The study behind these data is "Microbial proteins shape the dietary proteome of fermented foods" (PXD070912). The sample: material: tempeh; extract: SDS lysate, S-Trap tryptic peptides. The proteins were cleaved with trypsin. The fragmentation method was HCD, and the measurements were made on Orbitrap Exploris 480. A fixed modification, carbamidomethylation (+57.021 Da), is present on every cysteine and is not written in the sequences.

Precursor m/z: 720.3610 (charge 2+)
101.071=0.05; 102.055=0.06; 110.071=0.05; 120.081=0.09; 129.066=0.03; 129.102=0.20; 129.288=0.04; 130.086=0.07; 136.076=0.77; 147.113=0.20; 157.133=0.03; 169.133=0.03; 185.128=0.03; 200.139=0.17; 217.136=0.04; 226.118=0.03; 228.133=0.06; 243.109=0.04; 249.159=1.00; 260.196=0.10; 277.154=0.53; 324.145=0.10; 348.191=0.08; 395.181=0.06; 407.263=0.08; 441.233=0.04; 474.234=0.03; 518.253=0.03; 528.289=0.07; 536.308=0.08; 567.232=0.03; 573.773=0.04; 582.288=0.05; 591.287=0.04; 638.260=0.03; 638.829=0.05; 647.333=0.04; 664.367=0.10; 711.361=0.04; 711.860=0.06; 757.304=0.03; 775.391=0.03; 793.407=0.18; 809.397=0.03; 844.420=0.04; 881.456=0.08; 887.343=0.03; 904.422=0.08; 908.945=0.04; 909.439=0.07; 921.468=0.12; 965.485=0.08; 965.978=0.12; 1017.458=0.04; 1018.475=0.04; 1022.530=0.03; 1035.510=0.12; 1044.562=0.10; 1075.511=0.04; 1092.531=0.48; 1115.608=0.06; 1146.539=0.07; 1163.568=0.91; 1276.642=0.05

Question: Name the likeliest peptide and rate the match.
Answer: YLAGNQEQEFLK (almost certain)

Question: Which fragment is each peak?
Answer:
  249.159 a2
  1163.568 y10
  136.076 Y immonium
  277.154 b2
  1092.531 y9
  147.113 y1
  129.102 y1-H2O
  793.407 y6
  921.468 y7
  1035.510 y8
  664.367 y5
  260.196 y2
  120.081 F immonium
  536.308 y4
  348.191 b3
  407.263 y3
  904.422 b8
  1146.539 y10-NH3
  130.086 y1-NH3
  102.055 E immonium
  711.860 prec-H2O^2+ 13C
  582.288 y10^2+
  638.829 y11^2+
  101.071 Q immonium
  1276.642 y11
  1075.511 y9-NH3
  711.361 prec-H2O^2+
  573.773 y10-NH3^2+
  1018.475 y8-NH3
  243.109 internal-NQ
  647.333 y5-NH3
  518.253 y8^2+
  157.133 internal-LA-CO
  775.391 y6-H2O
  185.128 internal-LA
  129.066 internal-AG

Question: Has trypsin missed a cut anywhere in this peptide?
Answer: None were missed.